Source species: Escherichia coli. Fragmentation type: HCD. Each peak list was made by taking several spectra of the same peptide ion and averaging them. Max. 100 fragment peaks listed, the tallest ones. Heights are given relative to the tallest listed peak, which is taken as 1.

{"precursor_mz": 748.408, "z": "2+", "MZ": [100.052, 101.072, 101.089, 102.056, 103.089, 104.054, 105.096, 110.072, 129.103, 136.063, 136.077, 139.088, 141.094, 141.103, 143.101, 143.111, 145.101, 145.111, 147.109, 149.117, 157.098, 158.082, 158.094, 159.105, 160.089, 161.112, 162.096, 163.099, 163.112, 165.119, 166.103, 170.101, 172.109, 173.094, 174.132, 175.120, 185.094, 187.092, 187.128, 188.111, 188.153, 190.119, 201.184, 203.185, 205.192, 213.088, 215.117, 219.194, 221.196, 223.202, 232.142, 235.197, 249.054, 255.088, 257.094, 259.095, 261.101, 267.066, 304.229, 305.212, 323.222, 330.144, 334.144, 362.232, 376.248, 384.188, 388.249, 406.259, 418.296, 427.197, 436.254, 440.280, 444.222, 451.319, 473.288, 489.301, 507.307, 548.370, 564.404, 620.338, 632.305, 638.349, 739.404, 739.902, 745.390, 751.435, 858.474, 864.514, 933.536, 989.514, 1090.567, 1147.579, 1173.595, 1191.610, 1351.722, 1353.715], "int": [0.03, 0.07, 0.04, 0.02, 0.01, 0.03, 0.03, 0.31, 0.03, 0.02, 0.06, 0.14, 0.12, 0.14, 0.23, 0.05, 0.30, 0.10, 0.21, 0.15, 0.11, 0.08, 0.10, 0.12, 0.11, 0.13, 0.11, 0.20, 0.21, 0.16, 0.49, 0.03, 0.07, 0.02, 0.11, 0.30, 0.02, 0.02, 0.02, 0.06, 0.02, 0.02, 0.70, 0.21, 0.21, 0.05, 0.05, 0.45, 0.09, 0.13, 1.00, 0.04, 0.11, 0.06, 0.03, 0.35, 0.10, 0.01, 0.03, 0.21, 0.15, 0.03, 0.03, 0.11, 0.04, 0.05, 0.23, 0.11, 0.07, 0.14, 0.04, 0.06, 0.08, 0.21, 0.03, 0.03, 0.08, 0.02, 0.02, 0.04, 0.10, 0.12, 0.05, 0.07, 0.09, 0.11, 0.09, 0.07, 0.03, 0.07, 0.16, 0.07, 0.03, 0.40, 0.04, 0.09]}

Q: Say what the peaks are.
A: 104.054: imm M, 158.094: y1-17, 175.120: y1, 215.117: y2-17, 232.142: y2, 305.212: intact tag, 330.144: y3-17, 406.259: b1, 427.197: y4-17, 444.222: y4, 489.301: b2-18, 507.307: b2, 620.338: b3-18, 632.305: y6, 638.349: b3, 739.404: p-18^2, 739.902: p-17^2, 745.390: y7, 751.435: b4, 858.474: y8, 864.514: b5, 933.536: b6-18, 989.514: y9, 1090.567: y10

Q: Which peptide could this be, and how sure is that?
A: [iTRAQ8plex]-TTMLLSTPDGR
Confidence in the match: very strong, 99%

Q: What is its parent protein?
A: Cellulose synthase operon protein C (bcsC, P37650), residues 103 to 113.

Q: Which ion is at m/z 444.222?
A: m/z 444.222 is due to y4, that is, the last 4 residues (PDGR), charge 1+.

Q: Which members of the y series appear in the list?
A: y1, y2, y4, y6, y7, y8, y9 and y10.